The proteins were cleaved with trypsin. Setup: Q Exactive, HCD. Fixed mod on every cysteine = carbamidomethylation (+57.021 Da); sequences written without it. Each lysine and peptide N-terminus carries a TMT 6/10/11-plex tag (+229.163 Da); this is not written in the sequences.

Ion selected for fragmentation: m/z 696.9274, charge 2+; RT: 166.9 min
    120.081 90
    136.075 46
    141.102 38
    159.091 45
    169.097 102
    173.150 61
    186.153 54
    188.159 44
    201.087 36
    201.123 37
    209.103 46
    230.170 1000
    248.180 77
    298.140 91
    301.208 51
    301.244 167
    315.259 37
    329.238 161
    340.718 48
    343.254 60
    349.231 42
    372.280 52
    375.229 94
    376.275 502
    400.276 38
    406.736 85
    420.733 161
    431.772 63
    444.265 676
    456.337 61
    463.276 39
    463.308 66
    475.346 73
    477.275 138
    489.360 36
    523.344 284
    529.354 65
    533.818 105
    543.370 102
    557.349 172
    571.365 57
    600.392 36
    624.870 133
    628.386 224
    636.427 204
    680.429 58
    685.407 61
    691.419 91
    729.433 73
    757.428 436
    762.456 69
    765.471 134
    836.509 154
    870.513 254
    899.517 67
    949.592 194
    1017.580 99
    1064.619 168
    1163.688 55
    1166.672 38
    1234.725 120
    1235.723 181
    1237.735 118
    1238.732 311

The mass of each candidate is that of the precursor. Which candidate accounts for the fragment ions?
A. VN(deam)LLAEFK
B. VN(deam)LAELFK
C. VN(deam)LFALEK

Answer: B, VN(deam)LAELFK.

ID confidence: firm, 99%
Assigned peaks: imm F 120.081, int(AE) 201.087, whole tag 230.170, a1 301.244, b1 329.238, y1 376.275, b2 444.265, y2 523.344, a3 529.354, b3 557.349, a4 600.392, b4 628.386, y3 636.427, a5 729.433, b5 757.428, y4 765.471, y5 836.509, b6 870.513, y6 949.592, b7 1017.580, y7 1064.619